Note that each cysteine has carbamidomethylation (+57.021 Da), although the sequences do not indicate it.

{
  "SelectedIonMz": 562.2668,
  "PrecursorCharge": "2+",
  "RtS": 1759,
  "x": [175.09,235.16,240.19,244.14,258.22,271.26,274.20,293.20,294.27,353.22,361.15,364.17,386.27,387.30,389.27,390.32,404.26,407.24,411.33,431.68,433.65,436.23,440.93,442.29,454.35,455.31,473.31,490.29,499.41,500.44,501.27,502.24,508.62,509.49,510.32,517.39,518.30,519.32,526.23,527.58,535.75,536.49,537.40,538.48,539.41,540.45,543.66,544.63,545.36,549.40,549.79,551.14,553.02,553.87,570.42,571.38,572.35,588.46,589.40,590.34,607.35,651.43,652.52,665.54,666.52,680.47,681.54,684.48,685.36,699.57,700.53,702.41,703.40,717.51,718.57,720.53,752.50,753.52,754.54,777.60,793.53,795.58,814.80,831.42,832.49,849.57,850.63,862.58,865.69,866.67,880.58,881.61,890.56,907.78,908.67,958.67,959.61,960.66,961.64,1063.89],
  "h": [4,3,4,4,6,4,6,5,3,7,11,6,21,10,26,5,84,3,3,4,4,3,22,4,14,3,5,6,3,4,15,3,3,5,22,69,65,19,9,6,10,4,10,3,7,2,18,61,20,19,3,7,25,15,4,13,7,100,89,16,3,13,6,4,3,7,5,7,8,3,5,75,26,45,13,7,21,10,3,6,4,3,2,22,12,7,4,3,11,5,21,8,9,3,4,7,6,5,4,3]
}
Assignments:
  244.14 b2
  258.22 y2-NH3
  386.27 y3-H2O
  389.27 b3-H2O
  404.26 y3
  407.24 b3
  440.93 y7²⁺
  499.41 y4-H2O
  517.39 y4
  570.42 y5-H2O
  571.38 y5-NH3
  588.46 y5
  607.35 b5
  702.41 b6-H2O
  717.51 y6
  718.57 y6 M+1
  720.53 b6
  831.42 b7-H2O
  849.57 b7
  850.63 b7 M+1
  862.58 y7-H2O
  880.58 y7
  881.61 y7 M+1
Sequence: ENYEALEQK [0.99]
Modified residues: none; Formula: C48H74N12O19; Calculated mass: 1122.5193 Da; Precursor error: -0.2 ppm; Share of listed intensity explained: 42%; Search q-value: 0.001; Observed mass: 1122.519 Da

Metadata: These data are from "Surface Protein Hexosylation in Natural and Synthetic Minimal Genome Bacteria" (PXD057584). The study covers Mycoplasmoides genitalium G37 and Mycoplasma mycoides subsp. capri str. GM12. Experimental condition: strain: JCVI-Syn3A; material: membrane-enriched cell fraction; genotype: synthetic minimal genome; medium: SP4 medium with 3 mg/mL maltose; time: stationary phase; extract: trypsin/Lys-C digest, C18 cleanup. The digest was prepared with trypsin. The mass spectrometer used for acquisition was LTQ Orbitrap Velos Pro. Fragment tolerance: 0.5 m/z.